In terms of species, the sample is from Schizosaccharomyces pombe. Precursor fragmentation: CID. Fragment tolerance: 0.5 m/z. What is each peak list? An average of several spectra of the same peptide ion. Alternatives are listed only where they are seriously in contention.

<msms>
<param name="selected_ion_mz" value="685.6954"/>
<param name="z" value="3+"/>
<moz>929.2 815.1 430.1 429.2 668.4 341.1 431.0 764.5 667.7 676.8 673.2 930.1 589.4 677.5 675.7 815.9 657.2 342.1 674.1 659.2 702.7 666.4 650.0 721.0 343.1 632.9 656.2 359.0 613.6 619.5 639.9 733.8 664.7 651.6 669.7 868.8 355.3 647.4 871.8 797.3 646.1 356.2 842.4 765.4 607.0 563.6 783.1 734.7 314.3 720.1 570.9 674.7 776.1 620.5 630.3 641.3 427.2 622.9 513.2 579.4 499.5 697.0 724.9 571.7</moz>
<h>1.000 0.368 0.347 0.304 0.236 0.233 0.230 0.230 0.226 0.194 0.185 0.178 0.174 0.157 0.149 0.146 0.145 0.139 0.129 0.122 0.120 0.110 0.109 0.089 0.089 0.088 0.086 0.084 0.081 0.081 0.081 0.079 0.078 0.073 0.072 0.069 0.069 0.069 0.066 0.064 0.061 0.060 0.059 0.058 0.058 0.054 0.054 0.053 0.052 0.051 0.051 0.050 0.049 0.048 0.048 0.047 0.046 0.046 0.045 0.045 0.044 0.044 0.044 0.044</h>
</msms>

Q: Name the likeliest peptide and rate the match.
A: VVDITSESVQSHAIIETAR (prob. 0.99)

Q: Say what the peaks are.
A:
314.3 b3
427.2 b4
499.5 y9^2
563.6 y10^2
589.4 y5
632.9 b12-18^2
668.4 b13-18^2
677.5 b13^2
702.7 y6
721.0 y13^2
764.5 y14^2
815.1 y15^2
929.2 y17^2

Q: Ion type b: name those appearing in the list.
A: b3, b4 and b13.

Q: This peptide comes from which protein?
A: Uncharacterized protein C409.16c (SPBC409.16c, Q9UUA8), residues 60 to 78.

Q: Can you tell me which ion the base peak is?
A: m/z 929.2 corresponds to y17^2, i.e. the last 17 residues (DITSESVQSHAIIETAR), charge 2+.

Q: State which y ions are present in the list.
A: y5, y6, y9, y10, y13, y14, y15 and y17.